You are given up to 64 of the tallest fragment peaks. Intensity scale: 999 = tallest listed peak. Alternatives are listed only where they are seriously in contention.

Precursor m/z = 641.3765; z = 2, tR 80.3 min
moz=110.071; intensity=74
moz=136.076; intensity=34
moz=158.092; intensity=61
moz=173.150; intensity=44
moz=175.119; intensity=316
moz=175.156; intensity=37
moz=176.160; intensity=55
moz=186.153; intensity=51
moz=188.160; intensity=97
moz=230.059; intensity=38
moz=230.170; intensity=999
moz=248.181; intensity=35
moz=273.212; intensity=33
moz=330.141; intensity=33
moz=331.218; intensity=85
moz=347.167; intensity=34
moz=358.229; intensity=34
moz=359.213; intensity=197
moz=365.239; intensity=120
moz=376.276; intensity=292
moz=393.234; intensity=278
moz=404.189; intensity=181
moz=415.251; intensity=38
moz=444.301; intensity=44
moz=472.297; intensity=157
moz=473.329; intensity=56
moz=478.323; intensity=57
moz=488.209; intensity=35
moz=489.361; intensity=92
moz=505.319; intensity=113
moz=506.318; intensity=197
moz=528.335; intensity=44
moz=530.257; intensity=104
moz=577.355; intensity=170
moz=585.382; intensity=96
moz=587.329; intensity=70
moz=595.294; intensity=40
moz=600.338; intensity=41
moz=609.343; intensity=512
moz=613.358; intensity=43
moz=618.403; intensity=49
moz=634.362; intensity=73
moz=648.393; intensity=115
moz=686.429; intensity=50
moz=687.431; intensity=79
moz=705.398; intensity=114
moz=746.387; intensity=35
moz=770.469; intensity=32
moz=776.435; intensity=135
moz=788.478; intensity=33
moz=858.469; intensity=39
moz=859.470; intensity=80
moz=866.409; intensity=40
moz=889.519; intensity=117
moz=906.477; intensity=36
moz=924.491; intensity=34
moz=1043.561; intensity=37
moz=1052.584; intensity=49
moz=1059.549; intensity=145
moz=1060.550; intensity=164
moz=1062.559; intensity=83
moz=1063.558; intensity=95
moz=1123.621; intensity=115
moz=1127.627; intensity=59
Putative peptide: [+229.1629]-YLAAEEK[+229.1629]
Certainty: 99%
Molecular formula: C53[13C]8H98N10[15N]2O17
Monoisotopic mass: 1280.7382 Da
Cleavages seen: 6 of 6
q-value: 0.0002
Source protein: Centrosomal protein of 120 kDa (CEP120, A0A0B8RT39)
Protein positions: 884-890
Taxon: Sus scrofa
Identified fragments: 136.08 is immonium Y, 230.17 is intact tag, 365.24 is a(1), 376.28 is y(1), 393.23 is b(1), 478.32 is a(2), 505.32 is y(2), 506.32 is b(2), 577.36 is b(3), 634.36 is y(3), 648.39 is b(4), 705.40 is y(4), 776.44 is y(5), 889.52 is y(6), 906.48 is b(6)

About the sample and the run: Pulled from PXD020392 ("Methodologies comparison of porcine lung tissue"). The sample was sourced from Sus scrofa domesticus. Recorded for this sample: material: lung tissue; tmt mix: control and hydrogen sulfide inhalation lung samples; fraction: fraction 4. Proteolysis: trypsin. Data were collected with HCD fragmentation on Orbitrap Fusion Lumos.